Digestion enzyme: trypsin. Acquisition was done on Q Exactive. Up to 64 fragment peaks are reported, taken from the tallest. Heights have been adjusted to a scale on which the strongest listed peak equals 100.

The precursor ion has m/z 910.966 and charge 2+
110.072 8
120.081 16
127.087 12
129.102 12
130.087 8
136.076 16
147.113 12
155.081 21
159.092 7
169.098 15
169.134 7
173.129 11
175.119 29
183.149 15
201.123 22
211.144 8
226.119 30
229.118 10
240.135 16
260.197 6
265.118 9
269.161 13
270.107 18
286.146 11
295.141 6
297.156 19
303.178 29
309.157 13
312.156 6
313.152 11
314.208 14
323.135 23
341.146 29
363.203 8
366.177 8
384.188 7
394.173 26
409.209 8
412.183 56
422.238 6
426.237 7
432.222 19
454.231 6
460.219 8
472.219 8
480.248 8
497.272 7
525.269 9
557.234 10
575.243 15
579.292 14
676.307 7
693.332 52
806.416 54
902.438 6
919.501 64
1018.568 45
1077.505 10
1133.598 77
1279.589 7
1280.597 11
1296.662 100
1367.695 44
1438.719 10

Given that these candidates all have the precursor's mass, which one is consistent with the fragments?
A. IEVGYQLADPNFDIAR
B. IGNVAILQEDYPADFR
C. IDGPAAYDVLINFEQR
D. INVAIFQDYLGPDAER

Option C, IDGPAAYDVLINFEQR.

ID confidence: 99%
Fragment matches: imm(F) at 120.081; int(GP-CO) at 127.087; imm(Y) at 136.076; int(GP) at 155.081; int(PA) at 169.098; y1 at 175.119; a2 at 201.123; int(GPA) at 226.119; b2 at 229.118; int(PAA) at 240.135; int(DGP) at 270.107; int(GPAA) at 297.156; y2 at 303.178; int(DGPA) at 341.146; a5 at 426.237; y3 at 432.222; b5 at 454.231; a6 at 497.272; b6 at 525.269; y4 at 579.292; y5-NH3 at 676.307; y5 at 693.332; y6 at 806.416; y7 at 919.501; y8 at 1018.568; y9 at 1133.598; y10 at 1296.662; y11 at 1367.695